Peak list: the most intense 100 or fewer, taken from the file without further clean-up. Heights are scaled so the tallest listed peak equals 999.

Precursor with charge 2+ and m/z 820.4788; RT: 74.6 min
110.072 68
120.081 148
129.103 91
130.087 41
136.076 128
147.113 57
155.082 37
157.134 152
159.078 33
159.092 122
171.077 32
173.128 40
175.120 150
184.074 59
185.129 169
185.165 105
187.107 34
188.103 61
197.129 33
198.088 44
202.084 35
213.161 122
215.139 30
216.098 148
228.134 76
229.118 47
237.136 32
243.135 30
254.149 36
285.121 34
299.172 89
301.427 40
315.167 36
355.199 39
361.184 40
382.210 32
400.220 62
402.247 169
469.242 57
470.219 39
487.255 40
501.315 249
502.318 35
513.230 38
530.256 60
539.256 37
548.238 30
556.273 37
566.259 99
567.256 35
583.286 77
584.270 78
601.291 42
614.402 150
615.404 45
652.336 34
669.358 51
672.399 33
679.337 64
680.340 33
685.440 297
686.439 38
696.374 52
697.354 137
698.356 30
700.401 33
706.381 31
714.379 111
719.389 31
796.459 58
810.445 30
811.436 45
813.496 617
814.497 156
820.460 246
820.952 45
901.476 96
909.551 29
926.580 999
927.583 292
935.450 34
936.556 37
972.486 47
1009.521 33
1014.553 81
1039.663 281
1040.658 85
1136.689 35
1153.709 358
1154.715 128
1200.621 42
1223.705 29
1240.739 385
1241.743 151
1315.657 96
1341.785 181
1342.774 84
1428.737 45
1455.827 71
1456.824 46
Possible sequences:
  ALNTSNIIQAIVNLR [0.99]
Modified residues: none
Theoretical neutral mass: 1638.9417 Da
Share of listed intensity explained: 70%
Bond coverage: 12 of 14
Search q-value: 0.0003
Neutral mass: 1638.943 Da
Residues the ladder does not order: A1-L2, N13-L14
Interpreted peaks: 157.134 [a2], 175.120 [y1], 184.074 [internal-SN-H2O], 185.129 [b2], 185.165 [internal-IV-CO], 188.103 [internal-NT-CO], 198.088 [internal-NT-H2O], 202.084 [internal-SN], 213.161 [internal-IV], 216.098 [internal-NT], 228.134 [internal-LN], 299.172 [b3], 315.167 [internal-SNI], 382.210 [b4-H2O], 400.220 [b4], 402.247 [y3], 469.242 [b5-H2O], 487.255 [b5], 501.315 [y4], 502.318 [y4 isotope], 583.286 [b6-H2O], 584.270 [b6-NH3], 601.291 [b6], 614.402 [y5], 615.404 [y5 isotope], 685.440 [y6], 686.439 [y6 isotope], 696.374 [b7-H2O], 697.354 [b7-NH3], 698.356 [b7-NH3 isotope], 714.379 [b7], 810.445 [b8-NH3], 813.496 [y7], 814.497 [y7 isotope], 909.551 [y8-NH3], 926.580 [y8], 927.583 [y8 isotope], 1039.663 [y9], 1040.658 [y9 isotope], 1136.689 [y10-NH3], 1153.709 [y10], 1154.715 [y10 isotope], 1223.705 [y11-NH3], 1240.739 [y11], 1241.743 [y11 isotope], 1341.785 [y12], 1455.827 [y13], 1456.824 [y13 isotope]

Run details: Sample organism: Danio rerio. Sample conditions: material: gastrointestinal tract. The proteins were cleaved with trypsin. Spectra were acquired by HCD fragmentation; the instrument was Q Exactive HF.